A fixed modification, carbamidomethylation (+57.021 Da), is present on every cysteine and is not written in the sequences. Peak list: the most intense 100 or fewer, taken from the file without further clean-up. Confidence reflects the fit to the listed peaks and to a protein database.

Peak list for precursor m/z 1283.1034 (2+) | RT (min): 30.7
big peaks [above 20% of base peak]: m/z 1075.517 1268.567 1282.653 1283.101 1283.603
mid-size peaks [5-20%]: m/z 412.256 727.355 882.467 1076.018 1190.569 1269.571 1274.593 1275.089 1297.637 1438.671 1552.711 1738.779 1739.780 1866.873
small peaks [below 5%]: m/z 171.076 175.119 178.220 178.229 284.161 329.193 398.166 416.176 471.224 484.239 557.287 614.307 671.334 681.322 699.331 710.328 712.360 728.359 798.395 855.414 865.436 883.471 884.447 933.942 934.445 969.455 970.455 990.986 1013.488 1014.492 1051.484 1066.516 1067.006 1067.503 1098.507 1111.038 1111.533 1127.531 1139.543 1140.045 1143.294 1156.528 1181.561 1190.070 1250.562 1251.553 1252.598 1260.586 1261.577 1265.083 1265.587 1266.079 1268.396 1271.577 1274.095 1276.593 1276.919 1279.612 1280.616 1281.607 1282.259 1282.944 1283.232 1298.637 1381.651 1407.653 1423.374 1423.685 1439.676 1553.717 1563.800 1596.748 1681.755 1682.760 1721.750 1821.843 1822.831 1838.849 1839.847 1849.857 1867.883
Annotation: [(175.12, "y1"), (329.19, "y3"), (557.29, "y5"), (614.31, "y6"), (727.36, "y7"), (798.40, "y8"), (855.41, "y9"), (969.46, "y10"), (1098.51, "y11"), (1268.57, "y13"), (1381.65, "y14"), (1438.67, "y15"), (1552.71, "y16"), (1681.76, "y17"), (1738.78, "y18"), (1866.87, "y19"), (933.94, "y19 2+"), (1075.52, "y22 2+"), (1111.04, "y23 2+"), (1139.54, "y24 2+"), (1190.07, "y25 2+"), (416.18, "b5"), (699.33, "b8"), (884.45, "b10"), (1013.49, "b11"), (1127.53, "b12"), (1297.64, "b14"), (1596.75, "b17"), (1838.85, "b20"), (710.33, "y7-NH3"), (1250.56, "y13-H2O"), (1721.75, "y18-NH3"), (1849.86, "y19-NH3"), (1066.52, "y22-H2O 2+"), (1067.01, "y22-NH3 2+"), (1181.56, "y25-NH3 2+"), (398.17, "b5-H2O"), (681.32, "b8-H2O"), (1280.62, "b14-NH3"), (671.33, "a8"), (1274.10, "precursor-H2O 2+"), (1274.59, "precursor-NH3 2+"), (1283.10, "precursor 2+"), (171.08, "int P(+15.99)G"), (284.16, "int P(+15.99)GL"), (412.26, "int P(+15.99)GLK"), (728.36, "y7 13C"), (934.45, "y19 2+ 13C"), (970.46, "y10 13C"), (1014.49, "b11 13C"), (1067.50, "y22-NH3 2+ 13C"), (1076.02, "y22 2+ 13C"), (1111.53, "y23 2+ 13C"), (1140.05, "y24 2+ 13C"), (1190.57, "y25 2+ 13C"), (1269.57, "y13 13C"), (1275.09, "precursor-NH3 2+ 13C"), (1283.60, "precursor 2+ 13C"), (1298.64, "b14 13C"), (1439.68, "y15 13C"), (1553.72, "y16 13C"), (1682.76, "y17 13C"), (1739.78, "y18 13C"), (1839.85, "b20 13C"), (1867.88, "y19 13C")]
Possible identities: {"GETGAP(+15.99)GLKGENGLP(+15.99)GENGAP(+15.99)GPMGPR": "moderate, 75%"}
Neutral mass: 2564.192 Da

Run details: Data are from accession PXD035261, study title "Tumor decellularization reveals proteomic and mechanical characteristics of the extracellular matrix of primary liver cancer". Sample organism: Homo sapiens. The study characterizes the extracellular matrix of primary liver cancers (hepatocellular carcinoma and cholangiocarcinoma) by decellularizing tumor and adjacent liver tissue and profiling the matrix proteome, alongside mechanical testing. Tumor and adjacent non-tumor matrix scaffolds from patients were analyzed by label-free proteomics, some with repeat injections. The protease used was trypsin. The peptide ions were fragmented by HCD; the mass spectrometer was Orbitrap Fusion Lumos.